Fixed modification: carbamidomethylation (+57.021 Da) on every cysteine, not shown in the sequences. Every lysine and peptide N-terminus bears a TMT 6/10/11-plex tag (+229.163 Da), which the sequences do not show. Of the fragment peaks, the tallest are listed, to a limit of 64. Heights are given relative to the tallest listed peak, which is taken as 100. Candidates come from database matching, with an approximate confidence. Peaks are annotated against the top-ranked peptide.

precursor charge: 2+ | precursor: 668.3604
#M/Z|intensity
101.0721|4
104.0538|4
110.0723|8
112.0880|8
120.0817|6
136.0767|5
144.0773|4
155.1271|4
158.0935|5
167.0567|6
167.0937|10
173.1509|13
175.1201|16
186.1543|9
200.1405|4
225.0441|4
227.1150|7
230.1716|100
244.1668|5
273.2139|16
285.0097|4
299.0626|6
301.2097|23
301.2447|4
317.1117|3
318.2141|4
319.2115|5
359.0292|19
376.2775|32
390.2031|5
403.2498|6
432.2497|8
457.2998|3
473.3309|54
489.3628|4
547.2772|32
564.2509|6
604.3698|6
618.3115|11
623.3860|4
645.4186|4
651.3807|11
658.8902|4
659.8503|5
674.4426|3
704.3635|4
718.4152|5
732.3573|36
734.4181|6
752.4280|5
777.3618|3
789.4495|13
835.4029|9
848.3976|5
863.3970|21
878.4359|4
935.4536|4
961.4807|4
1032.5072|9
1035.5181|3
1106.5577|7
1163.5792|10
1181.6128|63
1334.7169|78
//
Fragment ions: {"376.2775": "y1", "473.3309": "y2", "604.3698": "y3", "718.4152": "y4", "789.4495": "y5", "1035.5181": "y7", "301.2097": "b1", "432.2497": "b2", "547.2772": "b3", "618.3115": "b4", "732.3573": "b5", "863.3970": "b6", "273.2139": "a1", "704.3635": "a5", "835.4029": "a6", "659.8503": "prec-NH3++", "104.0538": "Imm-M", "230.1716": "intact tag"}
Peptide matches: {"AMDANMPK": "firm"}
Calculated mass: 1334.7092 Da; Intensity explained: 48%; Backbone bonds with an ion: 7 of 7; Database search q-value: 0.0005; Order taken from the database: none

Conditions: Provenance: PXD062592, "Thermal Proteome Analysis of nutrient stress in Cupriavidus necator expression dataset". This one is from Cupriavidus necator H16. Recorded for this sample: strain: H16; material: cells. Proteolytic enzyme: trypsin. For these measurements the instrument was Q Exactive. Note that fragments of known charge are reported as if singly charged.